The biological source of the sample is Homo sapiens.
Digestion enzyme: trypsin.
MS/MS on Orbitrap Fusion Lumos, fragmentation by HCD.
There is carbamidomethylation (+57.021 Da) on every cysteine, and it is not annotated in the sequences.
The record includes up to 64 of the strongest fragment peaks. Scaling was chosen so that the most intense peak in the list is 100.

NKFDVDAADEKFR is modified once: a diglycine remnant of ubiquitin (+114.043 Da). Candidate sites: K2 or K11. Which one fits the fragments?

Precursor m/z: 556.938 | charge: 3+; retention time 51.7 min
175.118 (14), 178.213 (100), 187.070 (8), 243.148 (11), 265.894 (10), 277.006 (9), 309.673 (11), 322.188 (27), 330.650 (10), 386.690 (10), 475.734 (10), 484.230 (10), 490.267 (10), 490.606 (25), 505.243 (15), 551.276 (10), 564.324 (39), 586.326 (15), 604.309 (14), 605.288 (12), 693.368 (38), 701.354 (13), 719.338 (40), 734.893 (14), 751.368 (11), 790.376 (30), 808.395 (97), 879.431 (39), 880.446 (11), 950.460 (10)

The ion evidence from b6 at 719.338, y5 at 808.395 and y6 at 879.431 matches a modified K11 and not a modification on K2. The modification is placed on K11, which gives NKFDVDAADEK(gg)FR.

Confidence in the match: 99%
Ions assigned: [(175.118, "y1"), (187.070, "int(DA)"), (243.148, "b2"), (322.188, "y2"), (386.690, "b7-H2O^2+"), (475.734, "y7^2+"), (490.267, "int(KFDV)"), (505.243, "b4"), (564.324, "y3"), (604.309, "b5"), (693.368, "y4"), (719.338, "b6"), (790.376, "b7"), (808.395, "y5"), (879.431, "y6"), (950.460, "y7")]